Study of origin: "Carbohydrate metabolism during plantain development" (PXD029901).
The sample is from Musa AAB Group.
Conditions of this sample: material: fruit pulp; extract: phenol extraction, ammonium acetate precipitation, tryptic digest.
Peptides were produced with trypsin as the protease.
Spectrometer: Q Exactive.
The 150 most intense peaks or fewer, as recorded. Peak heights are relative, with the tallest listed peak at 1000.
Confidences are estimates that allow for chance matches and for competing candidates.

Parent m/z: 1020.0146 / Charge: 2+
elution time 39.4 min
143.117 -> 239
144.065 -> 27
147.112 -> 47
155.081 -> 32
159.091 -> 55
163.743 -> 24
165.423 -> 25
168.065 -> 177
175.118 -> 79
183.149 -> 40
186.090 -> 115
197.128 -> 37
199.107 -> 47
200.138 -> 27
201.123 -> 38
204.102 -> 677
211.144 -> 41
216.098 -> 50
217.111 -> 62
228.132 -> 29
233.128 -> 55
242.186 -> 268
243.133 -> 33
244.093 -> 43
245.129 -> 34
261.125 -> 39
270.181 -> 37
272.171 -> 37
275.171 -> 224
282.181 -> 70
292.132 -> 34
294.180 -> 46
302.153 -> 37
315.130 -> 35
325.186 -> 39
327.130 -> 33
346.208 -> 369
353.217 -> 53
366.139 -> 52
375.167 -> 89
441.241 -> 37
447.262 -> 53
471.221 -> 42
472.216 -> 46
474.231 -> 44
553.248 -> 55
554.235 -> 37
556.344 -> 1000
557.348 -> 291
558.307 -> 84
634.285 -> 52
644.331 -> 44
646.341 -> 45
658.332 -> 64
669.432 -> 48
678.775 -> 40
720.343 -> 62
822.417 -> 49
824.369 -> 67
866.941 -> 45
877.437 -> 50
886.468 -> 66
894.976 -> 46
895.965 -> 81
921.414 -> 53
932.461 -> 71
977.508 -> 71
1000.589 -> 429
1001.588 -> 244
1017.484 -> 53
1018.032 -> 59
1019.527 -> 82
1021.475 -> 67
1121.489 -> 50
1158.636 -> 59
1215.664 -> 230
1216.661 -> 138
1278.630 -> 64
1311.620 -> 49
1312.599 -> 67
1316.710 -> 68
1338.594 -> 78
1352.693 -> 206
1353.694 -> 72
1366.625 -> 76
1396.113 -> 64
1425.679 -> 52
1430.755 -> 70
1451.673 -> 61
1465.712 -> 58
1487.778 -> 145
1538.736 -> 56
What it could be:
  SYGPFGNTGGTPFSLPIAAGK, 99%
Molecular formula: C94H139N23O28
Calculated monoisotopic mass: 2038.0160 Da
Precursor mass error: -0.7 ppm
Matched intensity: 43%
Precursor neutral mass: 2038.015 Da
Order taken from the database: S1-Y2, G3-F5, G10-T11, P12-S14, P16-I17, A19-G20
Identified fragments:
556.34 y6
1000.59 y10
346.21 y4
557.35 y6 iso1
1001.59 y10 iso1
1215.66 y13
275.17 y3
1487.78 y16
1216.66 y13 iso1
282.18 internal PIA
1430.76 y15
1316.71 y14
824.37 b8
886.47 y19-NH3^2
1158.64 y12
353.22 internal PIAA
216.10 internal TGG
669.43 y7
147.11 y1
894.98 y19^2